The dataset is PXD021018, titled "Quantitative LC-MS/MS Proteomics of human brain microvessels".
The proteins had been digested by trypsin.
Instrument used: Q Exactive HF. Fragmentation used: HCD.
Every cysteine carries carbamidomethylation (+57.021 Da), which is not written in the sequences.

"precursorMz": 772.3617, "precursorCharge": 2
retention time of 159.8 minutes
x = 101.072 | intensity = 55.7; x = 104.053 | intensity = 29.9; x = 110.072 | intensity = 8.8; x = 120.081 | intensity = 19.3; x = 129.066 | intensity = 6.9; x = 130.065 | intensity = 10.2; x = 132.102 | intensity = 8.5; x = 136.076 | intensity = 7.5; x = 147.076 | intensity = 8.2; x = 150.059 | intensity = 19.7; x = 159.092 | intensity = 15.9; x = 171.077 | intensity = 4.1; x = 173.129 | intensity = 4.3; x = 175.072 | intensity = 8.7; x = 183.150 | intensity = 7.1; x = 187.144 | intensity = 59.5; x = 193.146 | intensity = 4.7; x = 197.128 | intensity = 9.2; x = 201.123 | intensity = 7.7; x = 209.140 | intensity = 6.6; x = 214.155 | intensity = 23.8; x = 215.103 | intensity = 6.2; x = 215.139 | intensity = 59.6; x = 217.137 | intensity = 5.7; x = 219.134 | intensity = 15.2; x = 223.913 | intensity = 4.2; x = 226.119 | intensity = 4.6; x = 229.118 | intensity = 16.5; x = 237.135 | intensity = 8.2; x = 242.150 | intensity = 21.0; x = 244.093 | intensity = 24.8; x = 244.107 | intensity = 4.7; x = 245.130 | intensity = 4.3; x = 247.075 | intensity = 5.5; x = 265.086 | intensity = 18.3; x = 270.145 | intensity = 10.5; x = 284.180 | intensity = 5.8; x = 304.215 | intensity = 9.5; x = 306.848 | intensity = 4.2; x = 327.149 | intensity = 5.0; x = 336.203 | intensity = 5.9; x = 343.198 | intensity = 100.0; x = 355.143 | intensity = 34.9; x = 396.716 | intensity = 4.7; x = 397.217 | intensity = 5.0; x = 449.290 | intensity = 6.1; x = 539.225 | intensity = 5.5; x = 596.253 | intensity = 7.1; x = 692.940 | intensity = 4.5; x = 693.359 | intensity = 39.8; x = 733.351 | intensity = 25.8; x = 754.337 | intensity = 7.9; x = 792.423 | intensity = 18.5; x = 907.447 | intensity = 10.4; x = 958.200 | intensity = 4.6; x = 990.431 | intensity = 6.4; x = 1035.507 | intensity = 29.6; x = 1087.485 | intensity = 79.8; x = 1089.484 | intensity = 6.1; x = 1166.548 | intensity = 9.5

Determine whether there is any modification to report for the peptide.
No reportable modification.

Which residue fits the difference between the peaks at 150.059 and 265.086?
Observed 115.027, residue mass 115.027, matched to aspartate (D).

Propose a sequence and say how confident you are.
  HVVLDEVDQMLDM (prob. 0.99)

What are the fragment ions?
101.072 -> Q immonium, 104.053 -> M immonium, 110.072 -> H immonium, 150.059 -> y1, 209.140 -> a2, 237.135 -> b2, 247.075 -> y2-H2O, 265.086 -> y2, 336.203 -> b3, 396.716 -> b7++, 449.290 -> b4, 693.359 -> b6, 792.423 -> b7, 907.447 -> b8, 1035.507 -> b9, 1166.548 -> b10